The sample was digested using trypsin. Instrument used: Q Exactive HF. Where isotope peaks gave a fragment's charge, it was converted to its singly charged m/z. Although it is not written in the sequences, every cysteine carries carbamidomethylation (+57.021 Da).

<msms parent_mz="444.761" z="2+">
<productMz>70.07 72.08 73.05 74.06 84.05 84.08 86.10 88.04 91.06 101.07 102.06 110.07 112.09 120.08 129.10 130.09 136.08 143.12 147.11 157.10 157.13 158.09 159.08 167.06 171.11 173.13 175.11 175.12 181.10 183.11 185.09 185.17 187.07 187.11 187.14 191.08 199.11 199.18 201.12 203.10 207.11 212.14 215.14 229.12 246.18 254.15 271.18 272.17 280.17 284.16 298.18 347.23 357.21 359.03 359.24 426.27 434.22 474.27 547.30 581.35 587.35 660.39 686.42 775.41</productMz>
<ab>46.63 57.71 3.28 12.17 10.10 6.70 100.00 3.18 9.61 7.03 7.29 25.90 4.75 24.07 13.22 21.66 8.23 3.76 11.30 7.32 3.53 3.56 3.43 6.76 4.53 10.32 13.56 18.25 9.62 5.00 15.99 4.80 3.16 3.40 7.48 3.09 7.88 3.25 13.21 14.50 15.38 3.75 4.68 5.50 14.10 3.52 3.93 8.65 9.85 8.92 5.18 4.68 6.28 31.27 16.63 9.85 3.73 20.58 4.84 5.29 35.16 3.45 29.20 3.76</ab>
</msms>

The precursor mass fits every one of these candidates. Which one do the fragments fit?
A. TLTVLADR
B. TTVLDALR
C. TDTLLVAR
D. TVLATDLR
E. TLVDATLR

Best fit: B

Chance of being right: 99%
Assigned peaks: 72.08 = imm V, 74.06 = a1+, 86.10 = imm L/I, 88.04 = imm D, 112.09 = imm R-NH3, 158.09 = y1-NH3+, 159.08 = internal DA-CO, 173.13 = internal TV-CO, 175.11 = a2+, 175.12 = y1+, 183.11 = internal TV-H2O, 185.09 = b2-H2O+, 187.07 = internal DA, 201.12 = internal TV, 203.10 = b2+, 229.12 = internal LD, 271.18 = y2-NH3+, 284.16 = b3-H2O+, 359.24 = y3+, 474.27 = y4+, 587.35 = y5+, 686.42 = y6+